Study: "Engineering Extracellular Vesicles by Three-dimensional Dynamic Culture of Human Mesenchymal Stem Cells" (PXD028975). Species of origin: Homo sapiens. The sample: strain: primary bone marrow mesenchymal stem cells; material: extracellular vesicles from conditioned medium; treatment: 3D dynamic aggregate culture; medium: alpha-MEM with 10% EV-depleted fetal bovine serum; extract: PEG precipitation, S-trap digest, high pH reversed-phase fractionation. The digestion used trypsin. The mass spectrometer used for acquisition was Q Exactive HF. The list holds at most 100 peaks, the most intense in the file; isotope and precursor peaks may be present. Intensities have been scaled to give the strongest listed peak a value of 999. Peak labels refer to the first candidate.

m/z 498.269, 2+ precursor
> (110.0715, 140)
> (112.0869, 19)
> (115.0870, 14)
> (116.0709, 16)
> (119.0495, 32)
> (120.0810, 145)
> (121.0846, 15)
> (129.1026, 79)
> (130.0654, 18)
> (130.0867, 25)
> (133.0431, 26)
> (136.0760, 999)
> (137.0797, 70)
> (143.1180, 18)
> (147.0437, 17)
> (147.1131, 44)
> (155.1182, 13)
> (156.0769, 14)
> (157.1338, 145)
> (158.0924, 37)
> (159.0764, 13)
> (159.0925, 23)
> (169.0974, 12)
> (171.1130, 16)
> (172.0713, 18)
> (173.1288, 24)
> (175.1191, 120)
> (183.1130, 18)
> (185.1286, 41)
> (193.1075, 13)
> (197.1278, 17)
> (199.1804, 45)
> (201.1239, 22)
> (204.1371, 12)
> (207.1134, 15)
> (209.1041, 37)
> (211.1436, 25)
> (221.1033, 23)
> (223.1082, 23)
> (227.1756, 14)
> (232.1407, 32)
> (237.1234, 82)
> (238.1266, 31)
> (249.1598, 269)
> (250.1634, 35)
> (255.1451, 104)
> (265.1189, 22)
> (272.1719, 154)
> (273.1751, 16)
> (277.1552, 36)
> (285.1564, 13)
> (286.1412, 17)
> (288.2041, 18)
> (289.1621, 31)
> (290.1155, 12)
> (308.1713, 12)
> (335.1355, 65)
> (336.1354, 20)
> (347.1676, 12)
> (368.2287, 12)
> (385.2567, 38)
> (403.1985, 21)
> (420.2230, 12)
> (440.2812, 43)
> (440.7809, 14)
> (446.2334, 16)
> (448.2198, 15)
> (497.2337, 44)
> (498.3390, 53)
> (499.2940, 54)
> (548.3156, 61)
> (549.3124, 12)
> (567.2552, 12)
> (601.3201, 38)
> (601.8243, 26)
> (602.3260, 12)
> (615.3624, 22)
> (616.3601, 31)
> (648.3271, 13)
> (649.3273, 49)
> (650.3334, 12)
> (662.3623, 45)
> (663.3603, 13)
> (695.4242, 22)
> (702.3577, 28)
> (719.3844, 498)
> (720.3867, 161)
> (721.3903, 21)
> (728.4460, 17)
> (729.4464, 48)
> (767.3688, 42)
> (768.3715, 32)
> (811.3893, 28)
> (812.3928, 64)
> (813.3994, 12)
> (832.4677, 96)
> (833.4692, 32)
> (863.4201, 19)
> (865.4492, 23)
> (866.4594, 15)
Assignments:
| m/z | ion |
|---|---|
| 136.08 | immonium Y |
| 719.38 | y6 |
| 249.16 | a2 |
| 720.39 | y6 13C |
| 272.17 | y2 |
| 175.12 | y1 |
| 255.15 | y2-NH3 |
| 832.47 | y7 |
| 137.08 | immonium Y 13C |
| 335.14 | int(GNY) |
| 548.32 | y4 |
| 662.36 | y5 |
| 385.26 | y3 |
| 158.09 | y1-NH3 |
| 277.16 | b2 |
| 250.16 | a2 13C |
| 833.47 | y7 13C |
| 702.36 | y6-NH3 |
| 211.14 | int(IP) |
| 721.39 | y6 13C2 |
| 336.14 | int(GNY) 13C |
| 112.09 | immonium R-NH3 |
| 172.07 | int(GN) |
| 143.12 | int(LG-CO) |
| 171.11 | int(LG) |
| 273.18 | y2 13C |
| 448.22 | b4 |
| 285.16 | int(LGN) |
| 663.36 | y5 13C |
| 368.23 | y3-NH3 |
| 420.22 | a4 |
Candidate peptides:
  YLGNYIPR: 99%
PTMs: none; Share of listed intensity explained: 59%; Backbone bonds with an ion: 7 of 7; From protein: Procollagen-lysine,2-oxoglutarate 5-dioxygenase 1 (PLOD1, Q02809); Precursor neutral mass: 994.523 Da